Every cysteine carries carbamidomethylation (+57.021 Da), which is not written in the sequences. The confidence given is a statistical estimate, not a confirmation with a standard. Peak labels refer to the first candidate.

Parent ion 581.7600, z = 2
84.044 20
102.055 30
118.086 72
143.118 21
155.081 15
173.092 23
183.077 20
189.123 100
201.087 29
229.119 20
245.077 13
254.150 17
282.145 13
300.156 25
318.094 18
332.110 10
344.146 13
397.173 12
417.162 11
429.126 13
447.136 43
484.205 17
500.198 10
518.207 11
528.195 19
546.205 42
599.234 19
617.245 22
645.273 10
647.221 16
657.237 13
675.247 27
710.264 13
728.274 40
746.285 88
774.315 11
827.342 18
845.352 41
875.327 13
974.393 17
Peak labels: 118.086 = y1 +V; 189.123 = y2 +A; 201.087 = b2 +EA; 300.156 = b3 +V; 617.245 = b6 +N(+0.98)SD; 746.285 = b7 +E; 845.352 = b8 +V; 974.393 = b9 +E; 183.077 = b2-H2O; 282.145 = b3-H2O; 397.173 = b4-H2O; 484.205 = b5-H2O; 599.234 = b6-H2O; 728.274 = b7-H2O; 827.342 = b8-H2O; 102.055 = a1; 173.092 = a2; 229.119 = internal EV; 245.077 = internal DE; 318.094 = internal N(+0.98)SD; 332.110 = internal SDE; 344.146 = internal DEV; 417.162 = internal VN(+0.98)SD; 447.136 = internal N(+0.98)SDE; 84.044 = immonium E-H2O
Best candidate: EAVN(+0.98)SDEVEAV, 0.98
Molecular formula: C47H75N11O23
Monoisotopic mass: 1161.5037 Da
Explained intensity: 74%
Bonds covered: 7 of 10
Species: Pisum sativum
Residues whose order the peaks leave open: E1-A2, N4-D6

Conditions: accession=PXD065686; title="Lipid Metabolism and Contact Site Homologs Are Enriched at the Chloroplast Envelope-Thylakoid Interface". The material is from Lathyrus oleraceus. The study asks how lipids move from the chloroplast envelope to the thylakoid membrane, testing for direct membrane contacts. Pea chloroplast membranes were split into inner envelope and thylakoid fractions and then separated on continuous sucrose gradients. Serial gradient fractions were profiled by proteomics to find proteins enriched in an intermediate-density membrane population. Conditions of this sample: material: chloroplast membrane fraction; extract: sucrose gradient membrane fraction, in-gel tryptic digest. The peptides result from digestion with trypsin. The peptides were measured on Orbitrap Eclipse.